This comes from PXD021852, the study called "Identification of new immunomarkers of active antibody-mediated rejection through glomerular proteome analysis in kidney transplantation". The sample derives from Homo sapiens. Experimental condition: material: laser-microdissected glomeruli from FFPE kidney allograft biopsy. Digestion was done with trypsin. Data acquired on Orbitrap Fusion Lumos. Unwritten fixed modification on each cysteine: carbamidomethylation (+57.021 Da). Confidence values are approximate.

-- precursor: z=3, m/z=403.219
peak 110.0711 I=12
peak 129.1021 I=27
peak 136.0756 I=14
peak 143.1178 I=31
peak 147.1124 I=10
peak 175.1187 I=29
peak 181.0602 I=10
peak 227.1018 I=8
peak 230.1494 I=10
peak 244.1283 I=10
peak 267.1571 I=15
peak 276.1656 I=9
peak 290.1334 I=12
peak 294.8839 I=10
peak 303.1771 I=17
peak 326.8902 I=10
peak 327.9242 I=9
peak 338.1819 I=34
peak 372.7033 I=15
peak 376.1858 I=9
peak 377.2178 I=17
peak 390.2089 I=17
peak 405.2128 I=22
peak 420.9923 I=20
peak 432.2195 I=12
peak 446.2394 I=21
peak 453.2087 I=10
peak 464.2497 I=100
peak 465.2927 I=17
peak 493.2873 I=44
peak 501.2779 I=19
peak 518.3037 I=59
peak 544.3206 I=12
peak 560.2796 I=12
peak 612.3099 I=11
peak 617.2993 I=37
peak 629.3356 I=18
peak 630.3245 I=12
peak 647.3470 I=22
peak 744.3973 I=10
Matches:
1) SK[+14.0157]FSPENTRK: strong
Molecular formula: C52H86N16O17 | Calculated monoisotopic mass: 1206.6357 Da | Bonds covered: 6 of 9 | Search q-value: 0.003 | Precursor neutral mass: 1206.635 Da
Peak assignments:
mz,ion
129.1021,y1-H2O
147.1124,y1
230.1494,b2
372.7033,y6^2+
377.2178,b3
446.2394,b4-H2O
464.2497,b4
501.2779,y4-NH3
518.3037,y4
629.3356,y5-H2O
630.3245,y5-NH3
647.3470,y5
744.3973,y6